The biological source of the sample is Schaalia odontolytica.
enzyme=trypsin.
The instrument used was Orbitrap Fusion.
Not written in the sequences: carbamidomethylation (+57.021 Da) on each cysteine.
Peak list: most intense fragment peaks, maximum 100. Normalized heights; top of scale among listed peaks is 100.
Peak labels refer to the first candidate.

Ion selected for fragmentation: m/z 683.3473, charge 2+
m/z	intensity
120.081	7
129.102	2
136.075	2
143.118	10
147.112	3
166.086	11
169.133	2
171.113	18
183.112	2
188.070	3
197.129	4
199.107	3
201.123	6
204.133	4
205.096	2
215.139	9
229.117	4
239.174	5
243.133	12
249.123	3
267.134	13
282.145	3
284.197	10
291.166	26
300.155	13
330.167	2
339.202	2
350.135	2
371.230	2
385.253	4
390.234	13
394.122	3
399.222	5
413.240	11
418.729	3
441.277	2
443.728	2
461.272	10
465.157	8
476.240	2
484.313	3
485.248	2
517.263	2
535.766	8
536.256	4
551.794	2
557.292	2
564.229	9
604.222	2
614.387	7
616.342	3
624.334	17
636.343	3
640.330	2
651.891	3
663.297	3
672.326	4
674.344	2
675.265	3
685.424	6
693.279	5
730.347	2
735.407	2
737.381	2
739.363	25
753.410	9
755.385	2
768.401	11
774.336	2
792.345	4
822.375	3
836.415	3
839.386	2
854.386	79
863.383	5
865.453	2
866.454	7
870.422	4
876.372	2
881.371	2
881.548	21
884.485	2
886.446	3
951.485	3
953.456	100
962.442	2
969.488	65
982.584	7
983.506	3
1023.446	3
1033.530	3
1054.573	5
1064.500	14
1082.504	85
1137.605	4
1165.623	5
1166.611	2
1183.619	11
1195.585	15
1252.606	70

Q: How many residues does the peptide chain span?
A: Residue count: 13.

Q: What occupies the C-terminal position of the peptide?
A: Lysine, symbol K.

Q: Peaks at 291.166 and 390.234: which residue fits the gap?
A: Observed 99.068, residue mass 99.068, matched to valine (V).

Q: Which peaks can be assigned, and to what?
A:
- y1, 147.11
- y2, 204.13
- y3, 291.17
- y4, 390.23
- y5, 461.27
- y6, 624.33
- y7, 739.36
- y8, 854.39
- y9, 953.46
- y10, 1082.50
- y11, 1195.59
- y12, 1252.61
- b2, 171.11
- b3, 284.20
- b4, 413.24
- y1-H2O, 129.10
- a2, 143.12
- p-H2O^2, 674.34
- EV-CO internal, 201.12
- LE-CO internal, 215.14
- EV internal, 229.12
- LE internal, 243.13
- GLE-H2O internal, 282.15
- GLE internal, 300.16
- DYA internal, 350.14
- DDY internal, 394.12
- GLEV internal, 399.22
- imm. Y, 136.08

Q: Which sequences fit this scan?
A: IGLEVDDYAVSGK
Confidence: 99%
Lower-ranked matches: none found

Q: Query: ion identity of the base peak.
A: Ion: y9. m/z: 953.456. Corresponds to the last 9 residues (VDDYAVSGK), charge 1+.

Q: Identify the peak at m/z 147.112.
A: m/z 147.112 is assigned as y1, that is, the last residue (K), charge 1+.

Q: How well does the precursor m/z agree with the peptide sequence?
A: Calculated m/z 683.3485 implies an error of -1.7 ppm.

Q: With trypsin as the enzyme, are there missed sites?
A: It has none.